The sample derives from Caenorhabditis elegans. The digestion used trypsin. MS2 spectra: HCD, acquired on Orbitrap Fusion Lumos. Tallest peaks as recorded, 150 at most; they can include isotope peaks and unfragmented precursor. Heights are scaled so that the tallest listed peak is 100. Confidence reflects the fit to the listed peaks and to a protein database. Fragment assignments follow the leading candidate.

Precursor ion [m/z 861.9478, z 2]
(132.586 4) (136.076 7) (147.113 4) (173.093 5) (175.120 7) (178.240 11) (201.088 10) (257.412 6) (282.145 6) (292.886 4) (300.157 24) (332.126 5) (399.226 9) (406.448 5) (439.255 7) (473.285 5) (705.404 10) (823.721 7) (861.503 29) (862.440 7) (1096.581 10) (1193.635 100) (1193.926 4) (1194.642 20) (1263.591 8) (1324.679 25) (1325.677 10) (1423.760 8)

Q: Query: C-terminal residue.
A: R, arginine.

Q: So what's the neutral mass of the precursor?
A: 1721.881 Da, found by subtracting 1.00728 from the m/z and multiplying the difference by 2.

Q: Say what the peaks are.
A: 175.12 -> y1 +R; 705.40 -> y6; 1096.58 -> y9 +YLD; 1193.64 -> y10 +P; 1324.68 -> y11 +M; 1423.76 -> y12 +V; 201.09 -> b2 +EA; 300.16 -> b3 +V; 399.23 -> b4 +V; 282.15 -> b3-H2O; 173.09 -> a2; 136.08 -> Imm-Y; 1194.64 -> y10 isotope; 1325.68 -> y11 isotope

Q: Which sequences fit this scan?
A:
1. EAVVMPYLDALAQFR (confidence 0.99)

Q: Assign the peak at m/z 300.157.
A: m/z 300.157 is labelled b3, which refers to the first 3 residues (EAV), charge 1+.

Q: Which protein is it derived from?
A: Cysteine--tRNA ligase, cytoplasmic (cars-1, O76618), residues 752 to 766.